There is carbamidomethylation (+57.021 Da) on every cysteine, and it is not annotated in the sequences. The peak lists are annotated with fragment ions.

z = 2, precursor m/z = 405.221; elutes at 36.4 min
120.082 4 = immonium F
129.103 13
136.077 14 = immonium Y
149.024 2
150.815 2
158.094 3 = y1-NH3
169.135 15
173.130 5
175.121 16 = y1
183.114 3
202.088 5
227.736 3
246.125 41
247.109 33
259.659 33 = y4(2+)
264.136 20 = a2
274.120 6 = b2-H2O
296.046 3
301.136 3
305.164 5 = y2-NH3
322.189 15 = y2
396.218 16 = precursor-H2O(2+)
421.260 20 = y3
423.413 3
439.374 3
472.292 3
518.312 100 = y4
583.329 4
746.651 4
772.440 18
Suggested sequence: QYPVFR - good, 95%
Modified residues: none
Explained intensity: 61%
Species: Homo sapiens
Measured neutral mass: 808.427 Da

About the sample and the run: The sample was obtained from Homo sapiens. Proteins were proteolysed with trypsin. Dissociation method: HCD.